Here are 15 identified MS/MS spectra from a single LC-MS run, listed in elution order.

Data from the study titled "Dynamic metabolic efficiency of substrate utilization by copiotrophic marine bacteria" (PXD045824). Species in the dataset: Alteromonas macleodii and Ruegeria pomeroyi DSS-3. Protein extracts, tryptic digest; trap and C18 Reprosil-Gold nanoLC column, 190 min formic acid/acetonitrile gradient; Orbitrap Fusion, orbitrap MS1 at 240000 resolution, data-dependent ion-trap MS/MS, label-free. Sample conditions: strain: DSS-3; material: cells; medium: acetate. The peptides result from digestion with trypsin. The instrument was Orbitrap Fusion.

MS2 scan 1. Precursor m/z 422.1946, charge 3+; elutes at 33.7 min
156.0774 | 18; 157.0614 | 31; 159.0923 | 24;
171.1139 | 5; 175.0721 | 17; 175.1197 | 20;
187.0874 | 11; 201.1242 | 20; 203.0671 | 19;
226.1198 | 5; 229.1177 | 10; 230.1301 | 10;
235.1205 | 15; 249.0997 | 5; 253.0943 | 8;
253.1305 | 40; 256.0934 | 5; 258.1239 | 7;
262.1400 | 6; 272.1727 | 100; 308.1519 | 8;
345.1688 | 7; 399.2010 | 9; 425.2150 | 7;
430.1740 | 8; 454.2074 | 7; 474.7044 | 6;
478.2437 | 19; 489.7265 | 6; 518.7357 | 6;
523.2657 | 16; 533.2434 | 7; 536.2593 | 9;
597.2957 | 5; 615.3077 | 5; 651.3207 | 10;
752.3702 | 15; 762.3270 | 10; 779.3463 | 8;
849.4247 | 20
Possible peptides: {"VEAWQDHHDK": "99%"}
Elemental formula: C55H77N17O18 | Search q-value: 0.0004 | Protein: Thioesterase family protein (SPO2910, Q5LPD8) | Residues: 144-153 | Protein's organism: Ruegeria pomeroyi | Order not shown by the fragments: V1-E2, A3-W4, Q5-D6, D9-K10
Peak annotations: W immonium at 159.0923, a2 at 201.1242, b2 at 229.1177, y2 at 262.1400, y3 at 399.2010, y7-NH3++ at 474.7044, y8++ at 518.7357, y4 at 536.2593, y6-NH3 at 762.3270, y6 at 779.3463

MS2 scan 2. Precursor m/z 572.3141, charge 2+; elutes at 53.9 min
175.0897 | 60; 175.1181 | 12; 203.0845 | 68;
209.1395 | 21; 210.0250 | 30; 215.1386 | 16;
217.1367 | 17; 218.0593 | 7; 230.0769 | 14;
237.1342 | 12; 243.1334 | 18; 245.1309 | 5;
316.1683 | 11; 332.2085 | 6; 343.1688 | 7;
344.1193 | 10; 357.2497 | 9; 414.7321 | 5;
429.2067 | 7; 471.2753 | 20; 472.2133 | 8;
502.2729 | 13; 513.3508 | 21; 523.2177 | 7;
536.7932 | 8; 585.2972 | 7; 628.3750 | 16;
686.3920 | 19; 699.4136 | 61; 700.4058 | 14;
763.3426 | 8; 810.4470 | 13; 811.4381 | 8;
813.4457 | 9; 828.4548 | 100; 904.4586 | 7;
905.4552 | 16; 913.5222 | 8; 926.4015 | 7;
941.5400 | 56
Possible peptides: {"AMIEADRPLK": "99%"}
Elemental formula: C49H86N14O15S | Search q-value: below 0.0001 | Protein: Porphobilinogen deaminase (hemC, Q5LMB4) | Residues: 57-66 | Protein's organism: Ruegeria pomeroyi | Order not shown by the fragments: P8-K10
Peak annotations: a2 at 175.0897, b2 at 203.0845, int. IE-CO at 215.1386, int. MI-CO at 217.1367, int. IE at 243.1334, int. MI at 245.1309, b3 at 316.1683, y3 at 357.2497, y7++ at 414.7321, y8++ at 471.2753, int. EADR at 472.2133, y4 at 513.3508, y9++ at 536.7932, y5 at 628.3750, y6 at 699.4136, y7-H2O at 810.4470, y7 at 828.4548, y8 at 941.5400
Likely interfering peptide: NDGGLIAGAQAR, 2+, precursor 571.80. Ions: y1 at 175.1181, b2 at 230.0769, b4 at 344.1193, y5 at 502.2729, y7 at 686.3920, y10 at 913.5222

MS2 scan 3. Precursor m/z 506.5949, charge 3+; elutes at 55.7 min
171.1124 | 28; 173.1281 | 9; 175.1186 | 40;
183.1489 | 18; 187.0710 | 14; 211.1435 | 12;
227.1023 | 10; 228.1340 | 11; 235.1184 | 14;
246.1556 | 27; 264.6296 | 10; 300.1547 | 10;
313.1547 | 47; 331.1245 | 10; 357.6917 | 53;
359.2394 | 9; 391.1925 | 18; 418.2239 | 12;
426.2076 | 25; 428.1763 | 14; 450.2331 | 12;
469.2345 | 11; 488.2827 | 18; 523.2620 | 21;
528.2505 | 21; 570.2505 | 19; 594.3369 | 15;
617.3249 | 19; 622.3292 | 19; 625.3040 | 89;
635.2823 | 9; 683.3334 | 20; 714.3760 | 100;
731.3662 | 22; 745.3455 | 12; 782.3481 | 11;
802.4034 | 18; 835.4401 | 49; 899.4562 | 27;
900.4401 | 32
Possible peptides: {"LPSQDAAPLPHTDR": "90%"}
Elemental formula: C65H104N20O22 | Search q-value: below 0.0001 | Protein: 2`,3`-cyclic-nucleotide 2`-phosphodiesterase, putative (SPO3542, Q5LMM1) | Residues: 257-270 | Protein's organism: Ruegeria pomeroyi | Order not shown by the fragments: L1-P2, S3-A7, P8-L9, T12-D13
Peak annotations: y1 at 175.1186, a2 at 183.1489, b2 at 211.1435, y4++ at 264.6296, y5++ at 313.1547, int. SQD at 331.1245, y3 at 391.1925, y7++ at 418.2239, int. PSQD at 428.1763, y4 at 528.2505, int. PSQDAA at 570.2505, y5 at 625.3040, b7 at 683.3334, y7 at 835.4401
Likely interfering peptide: LGEPEEIAR, 2+, precursor 507.26. Ions: b2 at 171.1124, y2 at 246.1556, b3 at 300.1547, y3 at 359.2394, y4 at 488.2827, y5 at 617.3249, y6 at 714.3760, y8 at 900.4401

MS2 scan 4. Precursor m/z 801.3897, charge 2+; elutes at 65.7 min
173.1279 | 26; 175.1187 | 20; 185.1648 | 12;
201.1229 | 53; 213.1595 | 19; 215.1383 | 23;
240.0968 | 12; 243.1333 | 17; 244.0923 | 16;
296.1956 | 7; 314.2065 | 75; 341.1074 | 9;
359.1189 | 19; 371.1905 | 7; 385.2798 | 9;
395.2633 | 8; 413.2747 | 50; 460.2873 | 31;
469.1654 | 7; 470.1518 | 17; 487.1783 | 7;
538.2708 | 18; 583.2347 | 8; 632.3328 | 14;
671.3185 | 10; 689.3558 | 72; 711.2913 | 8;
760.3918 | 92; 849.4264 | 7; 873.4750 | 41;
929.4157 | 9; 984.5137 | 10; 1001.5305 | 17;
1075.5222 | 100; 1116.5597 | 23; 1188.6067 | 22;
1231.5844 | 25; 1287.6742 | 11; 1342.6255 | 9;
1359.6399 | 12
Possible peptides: {"IEQDDQLAGGDTALR": "99%"}
Elemental formula: C65H108N20O27 | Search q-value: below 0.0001 | Protein: Lipoprotein (SPO2935, Q5LPB2) | Residues: 84-98 | Protein's organism: Ruegeria pomeroyi | Order not shown by the fragments: I1-E2, G10-D11, T12-L14
Peak annotations: y1 at 175.1187, a2 at 215.1383, b2 at 243.1333, int. QD at 244.0923, int. QDD at 359.1189, b3 at 371.1905, y4 at 460.2873, int. QDDQ at 487.1783, b5-H2O at 583.2347, y6 at 632.3328, y13-H2O++ at 671.3185, y7 at 689.3558, b6-H2O at 711.2913, y8 at 760.3918, y9 at 873.4750, y10-NH3 at 984.5137, y10 at 1001.5305, y11 at 1116.5597, y12 at 1231.5844, y13-NH3 at 1342.6255, y13 at 1359.6399
Likely interfering peptide: TVIVIPETQSEEKK, 2+, precursor 800.94. Ions: b2 at 201.1229, b3 at 314.2065, b4 at 413.2747, y7 at 849.4264, y9 at 1075.5222, y10 at 1188.6067, y11 at 1287.6742

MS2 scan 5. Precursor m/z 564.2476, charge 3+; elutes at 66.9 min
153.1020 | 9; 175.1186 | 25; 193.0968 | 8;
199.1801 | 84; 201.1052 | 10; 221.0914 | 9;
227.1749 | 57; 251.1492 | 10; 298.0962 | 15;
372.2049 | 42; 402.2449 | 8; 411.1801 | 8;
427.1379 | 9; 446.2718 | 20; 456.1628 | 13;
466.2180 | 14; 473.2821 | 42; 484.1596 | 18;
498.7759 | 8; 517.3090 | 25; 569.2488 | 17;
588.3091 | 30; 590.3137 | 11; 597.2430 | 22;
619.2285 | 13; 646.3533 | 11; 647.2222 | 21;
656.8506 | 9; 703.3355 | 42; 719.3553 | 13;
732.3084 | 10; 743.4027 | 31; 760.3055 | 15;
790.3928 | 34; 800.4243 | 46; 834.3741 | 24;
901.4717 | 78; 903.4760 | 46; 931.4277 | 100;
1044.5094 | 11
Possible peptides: {"YGEC[Carbamidomethyl]HLPMDDAQVR": "99%"}
Elemental formula: C70H107N21O24S2 | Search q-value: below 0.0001 | Protein: Imidazoleglycerol-phosphate dehydratase (hisB, Q5LU92) | Residues: 91-104 | Protein's organism: Ruegeria pomeroyi | Order not shown by the fragments: Y1-G2, E3-H5, Q12-V13
Peak annotations: y1 at 175.1186, a2 at 193.0968, b2 at 221.0914, y3 at 402.2449, int. C[Carbamidomethyl]HL at 411.1801, int. EC[Carbamidomethyl]H at 427.1379, y8++ at 466.2180, y4 at 473.2821, int. GEC[Carbamidomethyl]H at 484.1596, y5 at 588.3091, a5 at 619.2285, b5 at 647.2222, y6 at 703.3355, a6 at 732.3084, b6 at 760.3055, y7 at 834.3741, y8 at 931.4277, y9 at 1044.5094

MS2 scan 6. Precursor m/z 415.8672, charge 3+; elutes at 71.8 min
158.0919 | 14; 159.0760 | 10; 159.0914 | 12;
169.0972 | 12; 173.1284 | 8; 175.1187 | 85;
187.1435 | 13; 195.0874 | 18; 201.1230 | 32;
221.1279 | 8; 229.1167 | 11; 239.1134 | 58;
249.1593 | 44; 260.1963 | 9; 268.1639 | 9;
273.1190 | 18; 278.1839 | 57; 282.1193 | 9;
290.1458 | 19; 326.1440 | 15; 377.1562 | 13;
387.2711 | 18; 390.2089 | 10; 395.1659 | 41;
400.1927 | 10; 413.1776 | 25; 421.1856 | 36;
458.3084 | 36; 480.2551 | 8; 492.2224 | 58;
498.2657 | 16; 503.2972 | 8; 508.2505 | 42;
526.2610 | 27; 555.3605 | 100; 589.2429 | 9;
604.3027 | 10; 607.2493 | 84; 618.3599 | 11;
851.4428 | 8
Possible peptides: {"THSSILDAMDR": "99%"}
Elemental formula: C50H84N16O19S | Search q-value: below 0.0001 | Protein: aspartate transaminase (aspC-3, Q5LRJ5) | Residues: 46-56 | Protein's organism: Ruegeria pomeroyi | Order not shown by the fragments: T1-H2
Peak annotations: y1-NH3 at 158.0919, int. SI-CO at 173.1284, y1 at 175.1187, int. SI at 201.1230, int. LD at 229.1167, b2 at 239.1134, y2-NH3 at 273.1190, y2 at 290.1458, b3 at 326.1440, b4-H2O at 395.1659, b4 at 413.1776, y3 at 421.1856, y4 at 492.2224, a5 at 498.2657, b5-H2O at 508.2505, b5 at 526.2610, y5-H2O at 589.2429, y5 at 607.2493

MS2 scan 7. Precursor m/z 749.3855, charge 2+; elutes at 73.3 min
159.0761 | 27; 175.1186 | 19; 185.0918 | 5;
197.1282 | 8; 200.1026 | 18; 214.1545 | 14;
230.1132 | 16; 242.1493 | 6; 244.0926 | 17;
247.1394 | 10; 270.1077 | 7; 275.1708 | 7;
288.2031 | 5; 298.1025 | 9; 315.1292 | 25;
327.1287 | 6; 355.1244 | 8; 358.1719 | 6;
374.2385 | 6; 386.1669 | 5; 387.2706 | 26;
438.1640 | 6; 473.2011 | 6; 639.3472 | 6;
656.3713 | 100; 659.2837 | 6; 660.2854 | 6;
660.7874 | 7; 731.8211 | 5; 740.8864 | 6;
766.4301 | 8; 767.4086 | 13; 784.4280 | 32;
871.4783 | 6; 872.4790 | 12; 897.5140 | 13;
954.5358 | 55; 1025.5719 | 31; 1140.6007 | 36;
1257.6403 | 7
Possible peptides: {"SAAQDAGLQPGDVIR": "99%"}
Elemental formula: C62H104N20O23 | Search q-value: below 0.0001 | Protein: Zinc metalloprotease (SPO1668, Q5LSU8) | Residues: 239-253 | Protein's organism: Ruegeria pomeroyi | Order not shown by the fragments: S1-A2, P10-D12
Peak annotations: b2 at 159.0761, y1 at 175.1186, int. AQ at 200.1026, int. LQ-CO at 214.1545, b3 at 230.1132, int. LQ at 242.1493, int. QD at 244.0926, int. PGD at 270.1077, y2 at 288.2031, int. AQD at 315.1292, b4 at 358.1719, int. AAQD at 386.1669, y3 at 387.2706, b5 at 473.2011, y6-NH3 at 639.3472, y6 at 656.3713, y7-NH3 at 767.4086, y7 at 784.4280, y8 at 897.5140, y9 at 954.5358, y10 at 1025.5719, y11 at 1140.6007

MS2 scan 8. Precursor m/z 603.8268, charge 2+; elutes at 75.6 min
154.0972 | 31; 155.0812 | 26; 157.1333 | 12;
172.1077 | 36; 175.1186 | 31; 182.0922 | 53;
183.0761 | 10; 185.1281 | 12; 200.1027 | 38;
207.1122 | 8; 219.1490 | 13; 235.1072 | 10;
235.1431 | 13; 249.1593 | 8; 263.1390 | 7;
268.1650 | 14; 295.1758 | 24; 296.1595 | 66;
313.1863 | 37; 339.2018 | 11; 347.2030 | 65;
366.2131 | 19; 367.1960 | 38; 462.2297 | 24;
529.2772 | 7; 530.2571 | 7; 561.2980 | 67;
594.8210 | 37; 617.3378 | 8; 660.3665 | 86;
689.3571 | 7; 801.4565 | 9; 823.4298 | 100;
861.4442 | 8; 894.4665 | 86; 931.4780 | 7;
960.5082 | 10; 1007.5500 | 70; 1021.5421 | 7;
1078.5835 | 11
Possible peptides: {"QALAYVVDTAR": "99%"}
Elemental formula: C53H87N15O17 | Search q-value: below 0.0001 | Protein: XdhC/CoxI family protein (SPO2640, Q5LQ56) | Residues: 129-139 | Protein's organism: Ruegeria pomeroyi | Order not shown by the fragments: T9-A10
Peak annotations: int. AL-CO at 157.1333, a2 at 172.1077, y1 at 175.1186, b2-H2O at 182.0922, b2-NH3 at 183.0761, int. AL at 185.1281, b2 at 200.1027, int. AY-CO at 207.1122, int. AY at 235.1072, int. YV-CO at 235.1431, int. YV at 263.1390, b3-H2O at 295.1758, b3-NH3 at 296.1595, b3 at 313.1863, y3 at 347.2030, b4-H2O at 366.2131, b4-NH3 at 367.1960, y4 at 462.2297, b5-H2O at 529.2772, b5-NH3 at 530.2571, y5 at 561.2980, precursor-H2O++ at 594.8210, y6 at 660.3665, y7 at 823.4298, y8 at 894.4665, y9 at 1007.5500, y10 at 1078.5835

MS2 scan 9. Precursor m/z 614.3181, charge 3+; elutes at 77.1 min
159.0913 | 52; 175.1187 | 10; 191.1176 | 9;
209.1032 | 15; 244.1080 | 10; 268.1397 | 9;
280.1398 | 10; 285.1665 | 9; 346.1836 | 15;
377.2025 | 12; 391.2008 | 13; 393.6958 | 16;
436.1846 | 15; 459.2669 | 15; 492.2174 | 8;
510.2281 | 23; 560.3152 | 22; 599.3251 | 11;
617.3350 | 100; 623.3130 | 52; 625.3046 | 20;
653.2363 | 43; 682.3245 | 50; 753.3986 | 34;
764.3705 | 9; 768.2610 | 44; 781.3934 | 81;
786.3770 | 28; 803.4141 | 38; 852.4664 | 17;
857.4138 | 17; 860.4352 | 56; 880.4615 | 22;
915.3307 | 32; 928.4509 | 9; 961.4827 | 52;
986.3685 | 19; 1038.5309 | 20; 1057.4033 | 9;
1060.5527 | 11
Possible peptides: {"QRPAGDGVVTGWGTINGR": "99%"}
Elemental formula: C78H125N27O25 | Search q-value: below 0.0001 | Protein: Propionyl-CoA carboxylase beta chain (pccB, Q5LUG0) | Residues: 67-84 | Protein's organism: Ruegeria pomeroyi | Order not shown by the fragments: Q1-R2, P3-D6, N16-G17
Peak annotations: W immonium at 159.0913, y1 at 175.1187, int. GW at 244.1080, b2-NH3 at 268.1397, b2 at 285.1665, y3 at 346.1836, b8++ at 391.2008, y7-NH3++ at 393.6958, y4 at 459.2669, y5 at 560.3152, y6-H2O at 599.3251, y6 at 617.3350, b6 at 625.3046, b7 at 682.3245, a8 at 753.3986, b8-NH3 at 764.3705, b8 at 781.3934, y7 at 803.4141, a9 at 852.4664, y8 at 860.4352, b9 at 880.4615, y9 at 961.4827, b11 at 1038.5309, y10 at 1060.5527
Likely interfering peptide: AHATEIYAAFDGC[Carbamidomethyl]C[Carbamidomethyl]EK, 3+, precursor 614.93. Ions: b2 at 209.1032, b3 at 280.1398, y3 at 436.1846, b5 at 510.2281, b6 at 623.3130, y5 at 653.2363, y6 at 768.2610, b7 at 786.3770, b8 at 857.4138, y7 at 915.3307, b9 at 928.4509, y8 at 986.3685, y9 at 1057.4033

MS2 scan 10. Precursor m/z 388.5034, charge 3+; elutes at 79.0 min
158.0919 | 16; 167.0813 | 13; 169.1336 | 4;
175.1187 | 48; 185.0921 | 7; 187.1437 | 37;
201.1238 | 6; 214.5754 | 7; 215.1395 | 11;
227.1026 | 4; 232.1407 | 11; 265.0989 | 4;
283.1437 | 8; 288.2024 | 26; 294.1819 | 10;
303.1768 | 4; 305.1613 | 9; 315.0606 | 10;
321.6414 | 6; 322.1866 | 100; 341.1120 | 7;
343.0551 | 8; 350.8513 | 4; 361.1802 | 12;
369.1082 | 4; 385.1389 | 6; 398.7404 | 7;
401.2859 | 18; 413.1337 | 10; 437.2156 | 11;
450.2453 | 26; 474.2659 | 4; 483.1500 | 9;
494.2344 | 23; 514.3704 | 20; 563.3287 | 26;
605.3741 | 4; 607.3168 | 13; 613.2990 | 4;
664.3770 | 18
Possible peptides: {"[Acetyl]-METEEAGAAGR": "90%"}
Elemental formula: C45H74N14O20S | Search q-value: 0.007 | Protein: TetR/AcrR family transcriptional regulator (HW564_18135, A0A850LL74) | Residues: 1-11 | Protein's organism: Ruegeria pomeroyi | Order not shown by the fragments: M1-A8
Peak annotations: y1-NH3 at 158.0919, y1 at 175.1187, y2 at 232.1407, y3 at 303.1768, y7-H2O at 613.2990

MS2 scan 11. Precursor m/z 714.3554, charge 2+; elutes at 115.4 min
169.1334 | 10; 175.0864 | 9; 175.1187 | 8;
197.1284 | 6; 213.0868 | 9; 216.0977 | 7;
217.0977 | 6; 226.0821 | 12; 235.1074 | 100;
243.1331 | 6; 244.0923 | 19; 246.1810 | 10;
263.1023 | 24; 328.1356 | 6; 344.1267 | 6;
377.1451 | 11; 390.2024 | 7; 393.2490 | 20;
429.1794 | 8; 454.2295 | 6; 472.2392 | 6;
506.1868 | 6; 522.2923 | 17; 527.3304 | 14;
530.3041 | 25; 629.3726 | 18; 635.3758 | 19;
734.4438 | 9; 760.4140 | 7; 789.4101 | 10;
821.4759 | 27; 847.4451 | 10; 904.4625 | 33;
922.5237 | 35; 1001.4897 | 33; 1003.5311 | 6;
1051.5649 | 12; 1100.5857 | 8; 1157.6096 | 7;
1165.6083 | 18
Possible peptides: {"DFNETSVLEFVK": "99%"}
Elemental formula: C65H98N14O22 | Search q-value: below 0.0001 | Protein: DNA-directed RNA polymerase subunit beta (rpoB, Q5LMQ5) | Residues: 65-76 | Protein's organism: Ruegeria pomeroyi | Order not shown by the fragments: D1-F2, V11-K12
Peak annotations: int. NE-CO at 216.0977, int. NE-H2O at 226.0821, a2 at 235.1074, int. LE at 243.1331, int. NE at 244.0923, y2 at 246.1810, b2 at 263.1023, b3 at 377.1451, int. LEF at 390.2024, y3 at 393.2490, b4 at 506.1868, y4 at 522.2923, y5 at 635.3758, y6 at 734.4438, y7 at 821.4759, y8 at 922.5237, y9 at 1051.5649, y10 at 1165.6083
Likely interfering peptide: AGETLVVAAATGPVGSMVGQVAR, 3+, precursor 714.38. Ions: y1 at 175.1187, b5 at 472.2392, y5 at 530.3041, y6 at 629.3726, y7 at 760.4140, y8 at 847.4451, y9 at 904.4625, y10 at 1003.5311, y11 at 1100.5857, y12 at 1157.6096

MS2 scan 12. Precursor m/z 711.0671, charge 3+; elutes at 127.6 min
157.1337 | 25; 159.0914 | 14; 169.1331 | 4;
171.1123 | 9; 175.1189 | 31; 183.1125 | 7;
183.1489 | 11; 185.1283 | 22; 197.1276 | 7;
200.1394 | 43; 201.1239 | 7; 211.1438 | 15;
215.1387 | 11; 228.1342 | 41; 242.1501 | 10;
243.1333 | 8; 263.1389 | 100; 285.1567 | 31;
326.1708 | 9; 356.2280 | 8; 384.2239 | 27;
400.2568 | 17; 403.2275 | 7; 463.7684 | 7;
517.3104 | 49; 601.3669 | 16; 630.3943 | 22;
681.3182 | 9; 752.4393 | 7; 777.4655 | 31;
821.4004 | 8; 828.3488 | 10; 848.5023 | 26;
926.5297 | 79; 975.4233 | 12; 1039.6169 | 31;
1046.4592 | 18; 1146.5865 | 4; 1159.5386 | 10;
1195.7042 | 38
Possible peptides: {"ALAGTQVGGTVTNLAFLGALTR": "90%"}
Elemental formula: C94H159N27O29 | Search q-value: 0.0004 | Protein: Methylcrotonyl-CoA carboxylase, alpha subunit (mccA, Q5LPR0) | Residues: 408-429 | Protein's organism: Ruegeria pomeroyi | Order not shown by the fragments: A1-L2, A3-L14, G18-T21
Peak annotations: a2 at 157.1337, y1 at 175.1189, b2 at 185.1283, int. LAG at 242.1501, int. QVG at 285.1567, y5 at 517.3104, y6 at 630.3943, y7 at 777.4655, y8 at 848.5023

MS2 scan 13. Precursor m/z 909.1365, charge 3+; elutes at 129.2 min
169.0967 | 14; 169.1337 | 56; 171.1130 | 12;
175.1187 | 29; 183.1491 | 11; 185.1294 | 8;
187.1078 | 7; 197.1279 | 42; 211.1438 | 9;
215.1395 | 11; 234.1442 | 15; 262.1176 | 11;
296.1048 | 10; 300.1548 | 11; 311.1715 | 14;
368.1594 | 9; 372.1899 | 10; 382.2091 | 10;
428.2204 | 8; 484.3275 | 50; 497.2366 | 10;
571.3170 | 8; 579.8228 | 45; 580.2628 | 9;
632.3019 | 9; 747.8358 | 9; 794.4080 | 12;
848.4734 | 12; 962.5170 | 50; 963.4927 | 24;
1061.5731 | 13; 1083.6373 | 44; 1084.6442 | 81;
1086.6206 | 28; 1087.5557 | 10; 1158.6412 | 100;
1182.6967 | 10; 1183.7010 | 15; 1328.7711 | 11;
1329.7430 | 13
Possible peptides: {"LEGFTSLNGPAFYGLPVNADTITLSK": "90%"}
Elemental formula: C125H193N29O39 | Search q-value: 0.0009 | Protein: Dihydroorotase (pyrC, Q5LQ43) | Residues: 289-314 | Protein's organism: Ruegeria pomeroyi | Order not shown by the fragments: L1-G3, F4-A11, F12-L15, A19-L24, S25-K26
Peak annotations: a2 at 215.1395, y2 at 234.1442, b3 at 300.1548, int. PVN at 311.1715, int. FYG at 368.1594, int. SLNG at 372.1899, int. LNGP at 382.2091, int. PVNAD at 497.2366, y11-NH3++ at 571.3170, y11++ at 579.8228, y8 at 848.4734, y9 at 962.5170, y10 at 1061.5731, b11 at 1087.5557, y11 at 1158.6412

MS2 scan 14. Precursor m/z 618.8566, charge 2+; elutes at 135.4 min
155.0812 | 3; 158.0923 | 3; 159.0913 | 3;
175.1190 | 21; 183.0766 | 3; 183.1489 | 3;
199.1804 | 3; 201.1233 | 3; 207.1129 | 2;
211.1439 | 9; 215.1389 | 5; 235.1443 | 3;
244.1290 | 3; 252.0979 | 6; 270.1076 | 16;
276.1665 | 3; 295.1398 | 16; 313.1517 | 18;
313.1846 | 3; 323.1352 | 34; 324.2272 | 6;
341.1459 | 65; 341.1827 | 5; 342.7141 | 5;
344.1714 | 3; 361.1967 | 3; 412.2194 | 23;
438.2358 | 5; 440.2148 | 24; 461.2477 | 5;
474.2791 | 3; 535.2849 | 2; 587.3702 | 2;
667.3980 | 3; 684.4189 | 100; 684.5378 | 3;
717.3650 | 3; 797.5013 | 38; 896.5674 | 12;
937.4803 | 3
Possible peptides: {"[Gln->pyro-Glu]-QASAVIPLLWR": "99%"}
Elemental formula: C59H93N15O14 | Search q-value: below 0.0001 | Protein: NADH:ubiquinone oxidoreductase 41 kD complex I subunit (nuoE, Q5LPR9) | Residues: 35-45 | Protein's organism: Ruegeria pomeroyi | Order not shown by the fragments: Q1-A2
Peak annotations: a2 at 155.0812, y1-NH3 at 158.0923, W immonium at 159.0913, y1 at 175.1190, b2 at 183.0766, int. IP-CO at 183.1489, int. IP at 211.1439, b3-H2O at 252.0979, b3 at 270.1076, a4 at 313.1517, b4-H2O at 323.1352, int. IPL at 324.2272, b4 at 341.1459, y5++ at 342.7141, y2-NH3 at 344.1714, y2 at 361.1967, a5 at 412.2194, b5 at 440.2148, y3 at 474.2791, b6-H2O at 535.2849, y4 at 587.3702, y5-NH3 at 667.3980, y5 at 684.4189, y6 at 797.5013, y7 at 896.5674

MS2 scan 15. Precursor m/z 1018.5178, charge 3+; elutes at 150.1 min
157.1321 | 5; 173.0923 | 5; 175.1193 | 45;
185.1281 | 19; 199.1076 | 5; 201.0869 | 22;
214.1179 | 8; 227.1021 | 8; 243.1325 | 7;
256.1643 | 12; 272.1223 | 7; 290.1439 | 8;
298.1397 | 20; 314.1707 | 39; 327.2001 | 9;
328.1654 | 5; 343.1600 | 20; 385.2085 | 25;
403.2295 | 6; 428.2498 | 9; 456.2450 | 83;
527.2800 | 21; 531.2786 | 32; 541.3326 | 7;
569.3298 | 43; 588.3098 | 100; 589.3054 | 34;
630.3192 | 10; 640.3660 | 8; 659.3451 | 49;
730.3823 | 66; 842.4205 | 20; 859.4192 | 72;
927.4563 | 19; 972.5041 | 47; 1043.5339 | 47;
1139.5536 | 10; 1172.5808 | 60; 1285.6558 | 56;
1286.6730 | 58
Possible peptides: {"AEIAAIADSPEAPTFANVIEALEAAGGALDR": "99%"}
Elemental formula: C133H213N35O47 | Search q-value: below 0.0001 | Protein: Peptidyl-dipeptidase, putative (SPO0414, Q5LWC8) | Residues: 39-69 | Protein's organism: Ruegeria pomeroyi | Order not shown by the fragments: A1-E2, D8-S9, P10-A12, P13-V18, G27-A28
Peak annotations: int. IA-CO at 157.1321, a2 at 173.0923, y1 at 175.1193, int. IA at 185.1281, int. PT at 199.1076, b2 at 201.0869, int. NV at 214.1179, int. PE at 227.1021, int. EI at 243.1325, int. IAA at 256.1643, int. EAA at 272.1223, y2 at 290.1439, int. PEA at 298.1397, b3 at 314.1707, int. NVI at 327.2001, b4 at 385.2085, y3 at 403.2295, a5 at 428.2498, b5 at 456.2450, y5 at 531.2786, a6 at 541.3326, b6 at 569.3298, y6 at 588.3098, int. PTFANV at 630.3192, b7 at 640.3660, y7 at 659.3451, y8 at 730.3823, b9 at 842.4205, y9 at 859.4192, y10 at 972.5041, y11 at 1043.5339, b12 at 1139.5536, y12 at 1172.5808, y13 at 1285.6558